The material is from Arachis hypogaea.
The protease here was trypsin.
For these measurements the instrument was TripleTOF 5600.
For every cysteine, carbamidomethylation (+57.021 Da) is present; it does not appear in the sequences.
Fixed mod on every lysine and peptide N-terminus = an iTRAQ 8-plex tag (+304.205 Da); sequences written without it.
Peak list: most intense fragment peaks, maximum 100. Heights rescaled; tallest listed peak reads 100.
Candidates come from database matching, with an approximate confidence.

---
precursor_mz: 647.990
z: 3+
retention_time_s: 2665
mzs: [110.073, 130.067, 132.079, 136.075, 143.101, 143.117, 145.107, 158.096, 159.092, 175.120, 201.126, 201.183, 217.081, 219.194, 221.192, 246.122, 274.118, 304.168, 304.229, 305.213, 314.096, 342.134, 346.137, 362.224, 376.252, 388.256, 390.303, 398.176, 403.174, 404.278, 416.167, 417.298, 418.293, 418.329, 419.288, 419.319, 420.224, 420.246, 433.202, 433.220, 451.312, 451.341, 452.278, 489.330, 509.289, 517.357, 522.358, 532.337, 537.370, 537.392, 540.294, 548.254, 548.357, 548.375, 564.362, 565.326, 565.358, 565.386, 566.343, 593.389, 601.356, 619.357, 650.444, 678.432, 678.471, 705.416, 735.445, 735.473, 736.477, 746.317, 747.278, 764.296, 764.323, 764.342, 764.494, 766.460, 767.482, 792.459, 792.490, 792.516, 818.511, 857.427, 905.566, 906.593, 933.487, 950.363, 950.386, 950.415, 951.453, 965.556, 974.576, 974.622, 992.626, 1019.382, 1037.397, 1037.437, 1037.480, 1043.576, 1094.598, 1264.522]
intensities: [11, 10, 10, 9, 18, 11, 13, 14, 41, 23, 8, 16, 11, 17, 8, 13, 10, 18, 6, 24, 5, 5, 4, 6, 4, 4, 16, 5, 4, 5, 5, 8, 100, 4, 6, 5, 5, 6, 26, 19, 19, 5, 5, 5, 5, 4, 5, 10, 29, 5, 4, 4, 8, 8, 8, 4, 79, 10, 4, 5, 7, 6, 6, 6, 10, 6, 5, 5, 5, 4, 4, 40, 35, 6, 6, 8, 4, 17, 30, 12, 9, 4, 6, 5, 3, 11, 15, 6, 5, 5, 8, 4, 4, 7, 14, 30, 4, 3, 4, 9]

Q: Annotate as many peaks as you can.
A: 175.120 (y1 +R), 433.202 (y3 +EE), 764.296 (y6 +DTD), 950.386 (y7 +W), 1037.397 (y8 +S), 1264.522 (y11 +GGI), 418.293 (b1 +L), 565.358 (b2 +F), 678.432 (b3 +I), 735.473 (b4 +G), 792.490 (b5 +G), 905.566 (b6 +I), 992.626 (b7 +S), 416.167 (y3-NH3), 747.278 (y6-NH3), 1019.382 (y8-H2O), 974.576 (b7-H2O), 390.303 (a1), 537.370 (a2), 650.444 (a3), 764.494 (a5), 159.092 (imm W), 305.213 (whole tag)

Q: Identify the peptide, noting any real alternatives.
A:
1) LFIGGISWDTDEER: very high

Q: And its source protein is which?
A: RRM domain-containing protein (Ahy_A01g004637, A0A445EWP2), residues 22 to 35 (other genes whose proteins hold it: 3).

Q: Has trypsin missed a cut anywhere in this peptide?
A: None present.

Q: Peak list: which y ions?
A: y1, y3, y6, y7, y8 and y11.